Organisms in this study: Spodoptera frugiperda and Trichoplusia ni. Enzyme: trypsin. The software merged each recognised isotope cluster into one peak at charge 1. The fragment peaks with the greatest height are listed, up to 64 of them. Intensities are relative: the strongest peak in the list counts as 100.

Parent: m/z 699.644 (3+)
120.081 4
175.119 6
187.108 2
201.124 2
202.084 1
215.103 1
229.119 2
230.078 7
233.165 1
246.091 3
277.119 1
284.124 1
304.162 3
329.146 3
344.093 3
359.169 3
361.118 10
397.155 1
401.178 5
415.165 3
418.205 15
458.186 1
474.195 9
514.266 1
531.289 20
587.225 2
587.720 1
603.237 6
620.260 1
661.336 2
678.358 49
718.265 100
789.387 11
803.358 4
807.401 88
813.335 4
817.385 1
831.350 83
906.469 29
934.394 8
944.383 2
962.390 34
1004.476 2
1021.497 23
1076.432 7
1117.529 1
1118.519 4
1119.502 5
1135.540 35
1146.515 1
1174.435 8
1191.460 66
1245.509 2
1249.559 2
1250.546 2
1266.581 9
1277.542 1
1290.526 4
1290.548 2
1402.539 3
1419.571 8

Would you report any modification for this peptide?
Nope.

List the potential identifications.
{"RSDDEDIMNDVEFLNER": 0.99}

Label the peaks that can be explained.
120.081 is imm(F), 175.119 is y1, 187.108 is int. DV-CO, 201.124 is int. DI-CO, 202.084 is int. ND-CO, 215.103 is int. DV, 229.119 is int. DI, 230.078 is int. ND, 246.091 is int. MN, 277.119 is int. EF, 304.162 is y2, 329.146 is int. NDV, 359.169 is b3, 361.118 is int. MND, 401.178 is y3-NH3, 418.205 is y3, 458.186 is int. NDVE, 474.195 is b4, 514.266 is y4-NH3, 531.289 is y4, 587.225 is b10-H2O^2+, 587.720 is b10-NH3^2+, 603.237 is b5, 661.336 is y5-NH3, 678.358 is y5, 718.265 is b6, 789.387 is y6-H2O, 803.358 is a7, 807.401 is y6, 813.335 is b7-H2O, 831.350 is b7, 906.469 is y7, 934.394 is a8, 944.383 is b8-H2O, 962.390 is b8, 1004.476 is y8-NH3, 1021.497 is y8, 1076.432 is b9, 1117.529 is y9-H2O, 1118.519 is y9-NH3, 1135.540 is y9, 1174.435 is b10-NH3, 1191.460 is b10, 1249.559 is y10-NH3, 1266.581 is y10, 1290.526 is b11, 1402.539 is b12-NH3, 1419.571 is b12

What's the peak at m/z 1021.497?
The ion y8 gives the peak at m/z 1021.497; it corresponds to the last 8 residues (DVEFLNER), charge 1+.